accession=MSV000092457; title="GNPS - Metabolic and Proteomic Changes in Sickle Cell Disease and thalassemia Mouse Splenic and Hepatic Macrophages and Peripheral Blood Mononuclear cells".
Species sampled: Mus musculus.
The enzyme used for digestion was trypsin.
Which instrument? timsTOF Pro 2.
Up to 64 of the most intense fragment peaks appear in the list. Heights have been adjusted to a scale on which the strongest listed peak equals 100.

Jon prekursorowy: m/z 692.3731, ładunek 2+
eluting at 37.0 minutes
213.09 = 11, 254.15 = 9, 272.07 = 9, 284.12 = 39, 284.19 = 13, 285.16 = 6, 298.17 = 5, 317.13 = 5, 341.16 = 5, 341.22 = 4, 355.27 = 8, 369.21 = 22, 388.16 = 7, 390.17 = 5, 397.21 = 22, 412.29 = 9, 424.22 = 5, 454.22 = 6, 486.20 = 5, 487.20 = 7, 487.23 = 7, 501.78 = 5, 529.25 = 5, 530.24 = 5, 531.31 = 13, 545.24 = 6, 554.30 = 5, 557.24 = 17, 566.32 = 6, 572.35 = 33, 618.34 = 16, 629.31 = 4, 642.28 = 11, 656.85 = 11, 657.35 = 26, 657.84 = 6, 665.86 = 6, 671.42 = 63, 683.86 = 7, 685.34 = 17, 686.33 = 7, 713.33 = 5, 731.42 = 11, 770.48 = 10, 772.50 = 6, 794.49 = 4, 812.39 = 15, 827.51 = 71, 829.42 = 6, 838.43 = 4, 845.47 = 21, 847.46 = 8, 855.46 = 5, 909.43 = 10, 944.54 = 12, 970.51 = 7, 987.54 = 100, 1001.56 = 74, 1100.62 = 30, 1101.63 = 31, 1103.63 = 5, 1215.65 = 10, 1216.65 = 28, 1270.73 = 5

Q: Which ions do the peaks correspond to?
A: y6 (572.35); y7 +V (671.42); y8 +V (770.48); y9 +G (827.51); y10 +C[+57.0215] (987.54); y11 +I (1100.62); y12 +D (1215.65); y13 2+ +P (656.85); b3 +APD (284.12); b4 +I (397.21); b5 +C[+57.0215] (557.24); b7 +GV (713.33); b8 +V (812.39); y10-NH3 (970.51); a4 (369.21); a5 (529.25); a7 (685.34); prec-NH3 2+ (683.86); PD internal (213.09); C[+57.0215]GV internal (317.13); VVAA internal (341.22); PDIC[+57.0215] internal (486.20); y11 13C (1101.63)

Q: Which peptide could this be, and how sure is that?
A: APDIC[+57.0215]GVVAAAIAR
Estimated confidence: 99%

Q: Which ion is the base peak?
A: That's y10 at m/z 987.54, in other words the last 10 residues (CGVVAAAIAR), charge 1+.

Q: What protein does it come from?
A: Docking protein 3 (Dok3, Q9QZK7), residues 240 to 253.